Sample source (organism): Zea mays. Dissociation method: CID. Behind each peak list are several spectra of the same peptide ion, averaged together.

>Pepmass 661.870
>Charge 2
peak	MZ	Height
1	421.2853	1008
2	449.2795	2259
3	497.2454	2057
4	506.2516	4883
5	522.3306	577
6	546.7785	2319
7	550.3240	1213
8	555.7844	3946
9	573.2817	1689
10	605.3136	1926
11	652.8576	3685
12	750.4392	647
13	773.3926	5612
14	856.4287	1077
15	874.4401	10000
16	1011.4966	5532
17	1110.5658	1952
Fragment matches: 573.2817 [y4], 773.3926 [y6 +LS], 874.4401 [y7 +T], 1011.4966 [y8 +H], 506.2516 [y8++], 1110.5658 [y9 +V], 555.7844 [y9++], 605.3136 [y10++ +V], 449.2795 [b4], 550.3240 [b5 +T], 750.4392 [b7 +LS], 856.4287 [y7-H2O], 497.2454 [y8-H2O++], 546.7785 [y9-H2O++], 421.2853 [a4], 522.3306 [a5], 652.8576 [p-H2O++]
Top hit: IVVHTLSHNFR 99%
Elemental formula: C60H95N19O15; Matched intensity: 100%; Order not fixed by the main ion series: L6-S7, H8-R11